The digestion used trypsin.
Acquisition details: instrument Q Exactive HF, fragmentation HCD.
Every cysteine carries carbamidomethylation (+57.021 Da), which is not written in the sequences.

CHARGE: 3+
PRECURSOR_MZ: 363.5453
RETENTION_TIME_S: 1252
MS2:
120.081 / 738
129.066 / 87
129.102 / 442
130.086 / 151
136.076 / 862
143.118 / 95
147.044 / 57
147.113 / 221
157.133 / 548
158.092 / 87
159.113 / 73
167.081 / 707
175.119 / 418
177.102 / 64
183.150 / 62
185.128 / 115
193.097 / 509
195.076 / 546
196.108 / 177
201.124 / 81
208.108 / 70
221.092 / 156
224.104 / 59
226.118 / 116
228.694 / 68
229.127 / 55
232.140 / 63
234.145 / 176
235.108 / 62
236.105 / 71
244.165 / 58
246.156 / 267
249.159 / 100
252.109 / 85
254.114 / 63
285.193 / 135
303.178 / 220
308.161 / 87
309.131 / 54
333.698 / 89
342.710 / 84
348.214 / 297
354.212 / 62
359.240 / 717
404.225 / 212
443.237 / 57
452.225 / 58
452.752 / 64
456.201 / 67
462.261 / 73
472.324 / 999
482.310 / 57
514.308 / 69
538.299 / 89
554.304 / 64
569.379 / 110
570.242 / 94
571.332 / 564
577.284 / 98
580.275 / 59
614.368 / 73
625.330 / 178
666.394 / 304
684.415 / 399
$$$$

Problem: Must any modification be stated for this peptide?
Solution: No modification to report.

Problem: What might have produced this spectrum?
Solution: ALGYLGNRPK
ID confidence: confident
Could also be: none in contention

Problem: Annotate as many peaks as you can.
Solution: [(147.113, "y1"), (244.165, "y2"), (514.308, "y4"), (571.332, "y5"), (684.415, "y6"), (342.710, "y6^2"), (452.752, "y8^2"), (185.128, "b2"), (129.102, "y1-H2O"), (130.086, "y1-NH3"), (554.304, "y5-NH3"), (157.133, "a2"), (136.076, "Imm-Y")]

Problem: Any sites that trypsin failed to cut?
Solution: Count: 0.

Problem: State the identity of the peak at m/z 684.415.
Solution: m/z 684.415 = y6; the last 6 residues (LGNRPK), charge 1+.

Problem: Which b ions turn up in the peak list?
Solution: b2.